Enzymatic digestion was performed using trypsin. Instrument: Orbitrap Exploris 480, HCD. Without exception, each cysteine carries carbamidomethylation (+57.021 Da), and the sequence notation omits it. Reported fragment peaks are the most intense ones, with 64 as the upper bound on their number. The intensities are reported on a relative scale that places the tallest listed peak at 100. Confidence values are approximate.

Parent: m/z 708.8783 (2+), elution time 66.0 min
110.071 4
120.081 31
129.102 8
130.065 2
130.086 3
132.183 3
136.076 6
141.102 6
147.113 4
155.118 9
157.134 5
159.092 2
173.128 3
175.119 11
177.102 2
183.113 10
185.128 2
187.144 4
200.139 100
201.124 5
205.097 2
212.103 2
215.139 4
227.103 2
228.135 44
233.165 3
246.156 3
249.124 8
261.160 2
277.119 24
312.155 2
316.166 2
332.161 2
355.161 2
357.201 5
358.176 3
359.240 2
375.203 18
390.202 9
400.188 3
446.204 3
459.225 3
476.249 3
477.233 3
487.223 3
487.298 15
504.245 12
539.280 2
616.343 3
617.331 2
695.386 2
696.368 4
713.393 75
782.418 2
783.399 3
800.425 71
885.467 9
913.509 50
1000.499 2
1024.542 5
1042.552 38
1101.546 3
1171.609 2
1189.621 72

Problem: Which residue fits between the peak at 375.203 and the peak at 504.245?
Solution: The gap is 129.042, which matches glutamate (E), residue mass 129.043.

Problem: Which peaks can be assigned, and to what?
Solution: 175.119 is y1, 246.156 is y2, 359.240 is y3, 487.298 is y5, 616.343 is y6, 713.393 is y7, 357.201 is y7 2+, 800.425 is y8, 913.509 is y9, 1042.552 is y10, 1189.621 is y11, 228.135 is b2, 375.203 is b3, 504.245 is b4, 617.331 is b5, 1171.609 is b11, 695.386 is y7-H2O, 696.368 is y7-NH3, 782.418 is y8-H2O, 1024.542 is y10-H2O, 358.176 is b3-NH3, 487.223 is b4-NH3, 783.399 is b7-H2O, 200.139 is a2, 476.249 is a4, 157.134 is internal AL-CO, 173.128 is internal LS-CO, 183.113 is internal LS-H2O, 185.128 is internal AL, 201.124 is internal LS, 227.103 is internal PE, 233.165 is internal IF-CO, 249.124 is internal FE-CO, 261.160 is internal IF, 277.119 is internal FE, 355.161 is internal PEGA, 390.202 is internal IFE, 477.233 is internal FELS, 539.280 is internal PEGALA, 120.081 is imm(F)

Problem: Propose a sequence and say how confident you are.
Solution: NIFELSPEGALAR, probability 0.99